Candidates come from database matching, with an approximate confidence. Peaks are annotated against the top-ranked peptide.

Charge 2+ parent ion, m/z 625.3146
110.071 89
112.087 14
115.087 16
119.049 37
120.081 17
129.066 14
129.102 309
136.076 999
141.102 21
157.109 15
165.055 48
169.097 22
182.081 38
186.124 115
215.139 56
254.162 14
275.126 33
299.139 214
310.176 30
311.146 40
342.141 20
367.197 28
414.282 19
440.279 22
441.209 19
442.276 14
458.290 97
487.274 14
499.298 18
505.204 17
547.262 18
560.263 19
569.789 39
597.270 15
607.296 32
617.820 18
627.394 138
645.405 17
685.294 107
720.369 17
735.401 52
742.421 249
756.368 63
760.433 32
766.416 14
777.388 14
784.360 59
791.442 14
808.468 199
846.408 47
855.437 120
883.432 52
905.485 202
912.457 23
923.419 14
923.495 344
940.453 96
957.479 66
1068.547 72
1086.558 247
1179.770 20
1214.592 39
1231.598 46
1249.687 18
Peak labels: 182.081 is y1 +Y; 310.176 is y2 +K; 367.197 is y3 +G; 808.468 is y7; 923.495 is y8 +D; 1086.558 is y9 +Y; 685.294 is b5; 784.360 is b6 +V; 883.432 is b7 +V; 940.453 is b8 +G; 1068.547 is b9 +K; 791.442 is y7-NH3; 905.485 is y8-H2O; 923.419 is b8-NH3; 299.139 is a2; 756.368 is a6; 855.437 is a7; 912.457 is a8; 186.124 is int(GK); 442.276 is int(SRVV); 112.087 is imm R-NH3; 136.076 is imm Y
Sequence: YYDSRVVGKY
Match confidence: confident
Mass error: +0.6 ppm | Share of listed intensity explained: 62% | Protein: Clathrin heavy chain 1 (CLTC, Q00610) | Protein's organism: Homo sapiens | Measured neutral mass: 1248.615 Da | Order not shown by the fragments: S4-R5

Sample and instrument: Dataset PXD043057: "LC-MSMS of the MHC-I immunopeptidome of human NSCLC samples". The biological material was derived from Homo sapiens. Sample conditions: material: lung tumor tissue; clinical group: non-small cell lung carcinoma; extract: MHC class I immunoprecipitation (W6/32), eluted peptides. Was there a digestion step? No, the peptides were measured without protease treatment. The instrument in this experiment was orbitrap.